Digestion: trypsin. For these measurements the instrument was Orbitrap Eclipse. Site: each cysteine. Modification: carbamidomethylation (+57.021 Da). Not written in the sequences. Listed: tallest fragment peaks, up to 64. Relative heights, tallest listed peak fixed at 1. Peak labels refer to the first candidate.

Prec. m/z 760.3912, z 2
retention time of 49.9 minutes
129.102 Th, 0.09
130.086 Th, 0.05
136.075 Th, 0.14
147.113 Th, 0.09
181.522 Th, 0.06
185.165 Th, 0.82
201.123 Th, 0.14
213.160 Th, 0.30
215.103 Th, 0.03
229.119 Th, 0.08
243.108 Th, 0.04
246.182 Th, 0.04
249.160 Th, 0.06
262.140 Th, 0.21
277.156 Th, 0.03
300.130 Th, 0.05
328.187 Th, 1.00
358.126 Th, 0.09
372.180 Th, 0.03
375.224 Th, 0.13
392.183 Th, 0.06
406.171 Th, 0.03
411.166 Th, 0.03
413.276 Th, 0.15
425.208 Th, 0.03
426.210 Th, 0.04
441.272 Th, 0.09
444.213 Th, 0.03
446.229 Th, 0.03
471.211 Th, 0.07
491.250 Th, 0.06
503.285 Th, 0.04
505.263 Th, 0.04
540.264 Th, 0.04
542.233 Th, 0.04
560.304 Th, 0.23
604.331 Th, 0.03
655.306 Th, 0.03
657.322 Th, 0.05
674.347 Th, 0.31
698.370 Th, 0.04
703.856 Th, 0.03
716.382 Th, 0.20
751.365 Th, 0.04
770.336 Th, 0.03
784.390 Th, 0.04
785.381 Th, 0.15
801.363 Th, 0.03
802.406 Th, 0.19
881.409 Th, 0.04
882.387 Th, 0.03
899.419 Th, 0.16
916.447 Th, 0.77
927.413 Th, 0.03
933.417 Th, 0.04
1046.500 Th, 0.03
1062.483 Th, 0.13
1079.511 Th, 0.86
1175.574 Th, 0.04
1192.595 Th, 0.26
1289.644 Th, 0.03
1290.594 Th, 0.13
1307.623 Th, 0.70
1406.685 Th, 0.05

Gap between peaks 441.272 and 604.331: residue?
Difference 163.059, in line with tyrosine (Y) (residue mass 163.063).

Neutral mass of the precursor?
1518.768 Da [(m/z − 1.00728) × 2].

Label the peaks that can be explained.
y1 147.11 | y2 262.14 | y3 375.22 | y4 503.29 | y5 560.30 | y6 674.35 | y7 802.41 | y8 916.45 | y9 1079.51 | y9^2 540.26 | y10 1192.60 | y11 1307.62 | y12 1406.69 | y12^2 703.86 | b2 213.16 | b3 328.19 | b4 441.27 | b5 604.33 | y1-H2O 129.10 | y1-NH3 130.09 | y6-NH3 657.32 | y7-H2O 784.39 | y7-NH3 785.38 | y8-NH3 899.42 | y9-NH3 1062.48 | y10-NH3 1175.57 | y11-NH3 1290.59 | a2 185.17 | a4 413.28 | internal-DL-CO 201.12 | internal-VD 215.10 | internal-DL 229.12 | internal-NQ 243.11 | internal-LY-CO 249.16 | internal-LY 277.16 | internal-QNG 300.13 | internal-DLY 392.18 | internal-YNQ 406.17 | internal-VDLY 491.25 | Y immonium 136.08

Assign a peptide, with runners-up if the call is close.
1. IVDLYNQNGQIDK, probability 99%

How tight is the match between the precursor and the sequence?
theoretical_mz=760.3912; error=0.0 ppm.